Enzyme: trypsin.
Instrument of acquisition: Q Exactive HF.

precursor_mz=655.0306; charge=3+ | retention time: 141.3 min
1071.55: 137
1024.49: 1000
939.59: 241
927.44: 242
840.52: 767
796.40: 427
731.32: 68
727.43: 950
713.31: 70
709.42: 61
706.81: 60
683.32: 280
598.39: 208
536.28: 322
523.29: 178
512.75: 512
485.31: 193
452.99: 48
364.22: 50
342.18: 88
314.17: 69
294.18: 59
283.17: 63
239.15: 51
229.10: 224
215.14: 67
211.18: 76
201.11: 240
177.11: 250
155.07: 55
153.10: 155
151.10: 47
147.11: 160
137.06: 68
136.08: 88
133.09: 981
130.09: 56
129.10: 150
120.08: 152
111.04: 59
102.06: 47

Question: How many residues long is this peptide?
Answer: Its length is 18 residues.

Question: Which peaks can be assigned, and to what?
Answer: E immonium 102.06, F immonium 120.08, y1-H2O 129.10, y1-NH3 130.09, y1 147.11, b3^2+ 151.10, internal PM-CO 201.11, internal TI 215.14, internal PM 229.10, b3-H2O 283.17, y2 294.18, internal AIE 314.17, internal PML 342.18, b7^2+ 364.22, b5 485.31, y9^2+ 512.75, y5 523.29, b6 598.39, y6 683.32, b7-H2O 709.42, b7 727.43, y7 796.40, b8 840.52, y8 927.44, b9 939.59, y9 1024.49

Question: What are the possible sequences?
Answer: KATIAIEIVPMLC[Carbamidomethyl]GTAFK
Certainty: high, 99%
Other contenders: none

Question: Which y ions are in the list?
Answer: y1, y2, y5, y6, y7, y8 and y9.

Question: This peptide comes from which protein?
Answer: Elongation factor G (fusA, B9L7K0, Nautilia profundicola), residues 248 to 265.